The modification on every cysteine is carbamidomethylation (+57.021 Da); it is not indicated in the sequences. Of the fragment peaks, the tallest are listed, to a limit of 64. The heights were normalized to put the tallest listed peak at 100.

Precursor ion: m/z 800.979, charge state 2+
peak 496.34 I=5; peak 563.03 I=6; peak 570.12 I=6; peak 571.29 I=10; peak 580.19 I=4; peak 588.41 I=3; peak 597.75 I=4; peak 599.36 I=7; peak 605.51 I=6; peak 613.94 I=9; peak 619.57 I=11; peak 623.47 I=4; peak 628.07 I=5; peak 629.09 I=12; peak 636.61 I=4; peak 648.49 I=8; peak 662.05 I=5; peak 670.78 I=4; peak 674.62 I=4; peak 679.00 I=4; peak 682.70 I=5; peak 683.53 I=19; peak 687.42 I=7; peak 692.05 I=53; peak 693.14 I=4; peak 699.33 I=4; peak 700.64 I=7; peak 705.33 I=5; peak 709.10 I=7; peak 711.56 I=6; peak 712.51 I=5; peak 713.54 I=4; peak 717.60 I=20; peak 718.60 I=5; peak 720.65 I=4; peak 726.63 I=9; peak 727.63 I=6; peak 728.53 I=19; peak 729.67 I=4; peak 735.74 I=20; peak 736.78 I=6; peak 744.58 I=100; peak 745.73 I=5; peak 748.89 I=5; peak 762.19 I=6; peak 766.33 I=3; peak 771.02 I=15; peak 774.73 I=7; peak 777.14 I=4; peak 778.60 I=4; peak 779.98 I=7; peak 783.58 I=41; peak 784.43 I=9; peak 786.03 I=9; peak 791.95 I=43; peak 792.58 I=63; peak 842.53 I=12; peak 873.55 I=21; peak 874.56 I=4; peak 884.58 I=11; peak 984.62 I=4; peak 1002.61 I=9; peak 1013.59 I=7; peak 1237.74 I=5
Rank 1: KVKSREREQIKSL
Probability correct: 0.99
Other contenders: none close
Modified residues: none
Formula: C68H125N23O21
Bond coverage: 7 of 12
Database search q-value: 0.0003
Source protein: Keratin, type II cytoskeletal 1 (KRT1, P04264)
Observed mass: 1599.943 Da
Peptide ends: one end was not made by the enzyme
Order not fixed by the main ion series: K1-V2, K3-R5, Q9-K11
Marked peaks:
588.41  y5
599.36  b5
687.42  y11^2
692.05  b11^2
717.60  y6
718.60  y6+i
728.53  b6
729.67  b6+i
735.74  b12^2
791.95  precursor-18^2
873.55  y7
874.56  y7+i
884.58  b7
984.62  y8-18
1002.61  y8
1013.59  b8
1237.74  b10-17

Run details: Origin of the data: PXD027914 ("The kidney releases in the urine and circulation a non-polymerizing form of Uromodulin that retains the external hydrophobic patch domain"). The analysed material came from Homo sapiens. The sample: method: Orbitrap Fusion Lumos, chymotrypsin digest, CID. Proteins were digested with chymotrypsin. Fragmented using CID. Expect fragment mass errors of up to 0.5 m/z.